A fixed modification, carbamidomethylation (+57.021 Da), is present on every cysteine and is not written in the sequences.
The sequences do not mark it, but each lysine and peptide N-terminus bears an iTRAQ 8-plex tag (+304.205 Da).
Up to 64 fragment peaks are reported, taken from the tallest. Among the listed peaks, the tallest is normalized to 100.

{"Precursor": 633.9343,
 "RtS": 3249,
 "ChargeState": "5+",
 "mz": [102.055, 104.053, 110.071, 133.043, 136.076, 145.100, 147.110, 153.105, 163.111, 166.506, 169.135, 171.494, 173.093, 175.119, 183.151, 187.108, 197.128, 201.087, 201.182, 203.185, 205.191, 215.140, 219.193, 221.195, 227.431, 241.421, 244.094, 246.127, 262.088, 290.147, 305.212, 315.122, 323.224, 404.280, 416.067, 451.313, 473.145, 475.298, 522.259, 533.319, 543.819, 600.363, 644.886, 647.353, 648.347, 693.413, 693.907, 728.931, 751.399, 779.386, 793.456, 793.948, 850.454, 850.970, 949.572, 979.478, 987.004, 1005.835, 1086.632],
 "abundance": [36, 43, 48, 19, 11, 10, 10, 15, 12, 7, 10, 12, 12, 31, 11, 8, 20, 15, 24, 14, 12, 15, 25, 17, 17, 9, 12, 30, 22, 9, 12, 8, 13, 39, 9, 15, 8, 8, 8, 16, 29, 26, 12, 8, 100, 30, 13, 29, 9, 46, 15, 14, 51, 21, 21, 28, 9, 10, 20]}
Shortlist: {"VEDMAELTCLNEASVLHNLKDR": 0.99}
Modifications: only the fixed ones | Formula: C120[13C]14H225N37[15N]2O44S2 | Monoisotopic mass: 3164.6419 Da | Error: -2.2 ppm | Matched intensity: 62% | Neutral mass: 3164.635 Da
Labelled peaks: {"102.055": "immonium E", "104.053": "immonium M", "110.071": "immonium H", "133.043": "immonium C(cam)", "173.093": "int. AE-CO", "175.119": "y1", "187.108": "int. SV", "197.128": "int. LT-H2O", "201.087": "int. AE", "215.140": "int. LT", "244.094": "int. NE", "262.088": "int. TC", "290.147": "y2", "305.212": "intact tag", "404.280": "b1", "475.298": "y5 2+", "533.319": "b2", "543.819": "y6 2+", "600.363": "y7 2+", "648.347": "b3", "693.413": "y9 2+", "728.931": "y10 2+", "751.399": "a4", "779.386": "b4", "793.456": "y11 2+", "949.572": "y5", "979.478": "b6", "1086.632": "y6"}

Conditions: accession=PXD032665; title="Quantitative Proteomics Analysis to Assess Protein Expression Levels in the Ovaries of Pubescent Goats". The sample material stems from Capra hircus. Sample details: strain: Anhui white goat; material: ovary; itraq mix: prepubertal and pubertal ovaries. The digestion used trypsin. The mass spectrometer was Q Exactive HF.